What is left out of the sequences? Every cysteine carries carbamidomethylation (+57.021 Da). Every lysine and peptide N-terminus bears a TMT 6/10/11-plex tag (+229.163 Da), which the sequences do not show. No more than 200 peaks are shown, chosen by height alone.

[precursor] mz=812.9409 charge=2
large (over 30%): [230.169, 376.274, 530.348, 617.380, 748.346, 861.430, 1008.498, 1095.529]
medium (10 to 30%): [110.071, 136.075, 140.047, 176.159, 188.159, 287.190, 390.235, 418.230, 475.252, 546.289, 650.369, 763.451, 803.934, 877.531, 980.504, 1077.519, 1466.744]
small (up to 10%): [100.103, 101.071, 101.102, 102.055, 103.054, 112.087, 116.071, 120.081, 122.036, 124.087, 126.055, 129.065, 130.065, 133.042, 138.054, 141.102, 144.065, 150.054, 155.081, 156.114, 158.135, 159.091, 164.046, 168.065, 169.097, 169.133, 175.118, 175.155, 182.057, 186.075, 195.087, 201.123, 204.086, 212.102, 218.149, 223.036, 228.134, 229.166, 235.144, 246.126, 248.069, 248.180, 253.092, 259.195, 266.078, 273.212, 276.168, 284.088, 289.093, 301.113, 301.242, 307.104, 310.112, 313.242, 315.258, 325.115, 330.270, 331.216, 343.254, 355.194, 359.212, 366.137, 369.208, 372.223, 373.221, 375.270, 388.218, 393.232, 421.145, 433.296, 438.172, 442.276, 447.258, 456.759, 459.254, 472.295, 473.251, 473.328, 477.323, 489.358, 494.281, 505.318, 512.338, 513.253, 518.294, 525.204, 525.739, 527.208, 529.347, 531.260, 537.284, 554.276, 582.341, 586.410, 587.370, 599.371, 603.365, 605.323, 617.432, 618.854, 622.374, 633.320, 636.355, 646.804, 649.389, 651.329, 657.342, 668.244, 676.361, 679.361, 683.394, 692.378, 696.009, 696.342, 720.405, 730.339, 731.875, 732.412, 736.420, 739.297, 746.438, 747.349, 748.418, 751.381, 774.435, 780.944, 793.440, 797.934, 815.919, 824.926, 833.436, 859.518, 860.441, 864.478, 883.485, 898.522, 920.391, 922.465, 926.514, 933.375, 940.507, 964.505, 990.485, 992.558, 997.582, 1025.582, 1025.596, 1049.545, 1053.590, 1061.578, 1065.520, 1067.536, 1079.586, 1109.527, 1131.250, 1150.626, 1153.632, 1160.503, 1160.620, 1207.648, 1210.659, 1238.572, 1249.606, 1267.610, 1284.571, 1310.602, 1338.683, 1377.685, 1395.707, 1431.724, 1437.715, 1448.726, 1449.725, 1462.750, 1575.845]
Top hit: GMGASDLFSPGK
Certainty: firm
Modifications: only the fixed ones
Mass error: -1.5 ppm
Intensity explained: 58%
Backbone bonds with an ion: 11 of 11
Source protein: Serpin domain-containing protein (NEMVEDRAFT_v1g186693, A7S7S1)
Residues: 288-299
Species: Nematostella vectensis
Matched peaks:
376.274: y1
433.296: y2
530.348: y3
617.380: y4
877.531: y6
992.558: y7
1079.586: y8
1150.626: y9
1207.648: y10
1338.683: y11
287.190: b1
418.230: b2
475.252: b3
546.289: b4
633.320: b5
748.346: b6
861.430: b7
1008.498: b8
1095.529: b9
1249.606: b11
512.338: y3-H2O
599.371: y4-H2O
746.438: y5-H2O
859.518: y6-H2O
1061.578: y8-H2O
730.339: b6-H2O
990.485: b8-H2O
1077.519: b9-H2O
259.195: a1
390.235: a2
447.258: a3
518.294: a4
605.323: a5
833.436: a7
980.504: a8
1067.536: a9
803.934: parent-H2O++
101.071: internal GA-CO
129.065: internal GA
155.081: internal PG
120.081: imm(F)
230.169: whole tag

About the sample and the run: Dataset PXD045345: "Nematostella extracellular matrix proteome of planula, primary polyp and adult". Sample source (organism): Nematostella vectensis. The sample: material: decellularized mesoglea (extracellular matrix). Enzyme: trypsin. Measured on Q Exactive.